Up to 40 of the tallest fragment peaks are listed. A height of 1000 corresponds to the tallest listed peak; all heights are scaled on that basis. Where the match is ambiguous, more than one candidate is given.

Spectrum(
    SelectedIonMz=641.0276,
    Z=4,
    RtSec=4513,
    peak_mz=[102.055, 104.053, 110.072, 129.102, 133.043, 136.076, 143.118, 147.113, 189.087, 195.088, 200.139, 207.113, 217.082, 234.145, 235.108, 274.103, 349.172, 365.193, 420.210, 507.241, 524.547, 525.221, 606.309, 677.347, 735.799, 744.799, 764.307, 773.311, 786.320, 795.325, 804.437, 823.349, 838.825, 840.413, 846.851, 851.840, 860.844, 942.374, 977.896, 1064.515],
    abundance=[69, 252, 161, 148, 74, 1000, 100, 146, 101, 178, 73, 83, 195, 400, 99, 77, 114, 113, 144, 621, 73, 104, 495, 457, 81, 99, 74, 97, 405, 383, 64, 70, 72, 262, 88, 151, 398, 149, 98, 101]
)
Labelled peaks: 147.113 [y1]; 234.145 [y2]; 349.172 [y3]; 420.210 [y4]; 507.241 [y5]; 606.309 [y6]; 677.347 [y7]; 840.413 [y8]; 195.088 [b2]; 365.193 [b4]; 525.221 [b5]; 744.799 [b13++]; 795.325 [b14++]; 860.844 [b15++]; 942.374 [b16++]; 977.896 [b17++]; 129.102 [y1-H2O]; 735.799 [b13-H2O++]; 786.320 [b14-H2O++]; 851.840 [b15-H2O++]; 189.087 [TS internal]; 207.113 [YA-CO internal]; 217.082 [DT internal]; 235.108 [YA internal]; 274.103 [SAD internal]; 104.053 [immonium M]; 110.072 [immonium H]; 133.043 [immonium C(cam)]; 136.076 [immonium Y]
Assignment: HGGIC[Carbamidomethyl]DC[Carbamidomethyl]QTSRDTTMYAVSADSK selected as M+1
Conf.: fairly confident
Mods: carbamidomethylation on C5 and carbamidomethylation on C7
Elemental formula: C101H162N32O40S3
Monoisotopic mass: 2559.0788 Da
Share of listed intensity explained: 89%
Bond coverage: 13 of 22
Taxon: Homo sapiens
Precursor neutral mass: 2560.081 Da (M+1 peak)
Order not fixed by the main ion series: H1-G2, G3-I4, D6-T13

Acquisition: This one is from Homo sapiens. Digestion of the proteins employed trypsin. Fragmentation = HCD.